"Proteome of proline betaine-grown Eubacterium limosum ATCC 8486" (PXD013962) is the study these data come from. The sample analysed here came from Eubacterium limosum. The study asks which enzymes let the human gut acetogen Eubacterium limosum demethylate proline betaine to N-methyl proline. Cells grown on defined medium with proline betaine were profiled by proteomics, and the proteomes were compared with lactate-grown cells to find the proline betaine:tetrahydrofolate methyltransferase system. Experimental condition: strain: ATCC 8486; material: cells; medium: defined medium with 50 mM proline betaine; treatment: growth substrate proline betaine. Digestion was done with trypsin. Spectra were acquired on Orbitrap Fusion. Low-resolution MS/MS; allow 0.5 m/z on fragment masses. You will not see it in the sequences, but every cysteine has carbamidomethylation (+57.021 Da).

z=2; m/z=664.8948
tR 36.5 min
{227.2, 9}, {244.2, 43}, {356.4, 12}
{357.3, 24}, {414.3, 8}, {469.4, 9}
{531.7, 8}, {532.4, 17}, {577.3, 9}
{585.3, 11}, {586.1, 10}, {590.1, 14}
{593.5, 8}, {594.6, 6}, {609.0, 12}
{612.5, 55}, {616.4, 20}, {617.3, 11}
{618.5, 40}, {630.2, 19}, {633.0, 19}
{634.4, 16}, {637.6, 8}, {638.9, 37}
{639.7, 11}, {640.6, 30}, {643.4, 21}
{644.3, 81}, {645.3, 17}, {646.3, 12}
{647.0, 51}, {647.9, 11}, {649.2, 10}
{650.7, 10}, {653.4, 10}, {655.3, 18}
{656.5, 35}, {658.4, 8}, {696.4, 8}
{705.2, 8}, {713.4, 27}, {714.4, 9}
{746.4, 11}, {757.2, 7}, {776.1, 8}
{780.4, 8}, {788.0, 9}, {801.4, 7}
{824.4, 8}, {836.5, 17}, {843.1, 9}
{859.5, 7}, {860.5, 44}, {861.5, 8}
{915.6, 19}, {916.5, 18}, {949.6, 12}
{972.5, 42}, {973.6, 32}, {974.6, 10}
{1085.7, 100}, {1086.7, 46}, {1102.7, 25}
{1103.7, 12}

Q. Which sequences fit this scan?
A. LIEIFGELGIPK
Conf.: 0.99

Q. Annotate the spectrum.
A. 227.2 b2; 244.2 y2; 356.4 b3; 357.3 y3; 414.3 y4; 469.4 b4; 616.4 b5; 617.3 b5 iso1; 696.4 y7-NH3; 713.4 y7; 714.4 y7 iso1; 860.5 y8; 861.5 y8 iso1; 915.6 b8; 972.5 b9; 973.6 y9; 974.6 y9 iso1; 1085.7 b10; 1086.7 b10 iso1; 1102.7 y10; 1103.7 y10 iso1

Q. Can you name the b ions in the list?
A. b2, b3, b4, b5, b8, b9 and b10.

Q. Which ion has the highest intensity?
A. m/z 1085.7 = b10; the first 10 residues (LIEIFGELGI), charge 1+.

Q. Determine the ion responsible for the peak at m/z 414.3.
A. Peak m/z 414.3 -> y4: the last 4 residues (GIPK), charge 1+.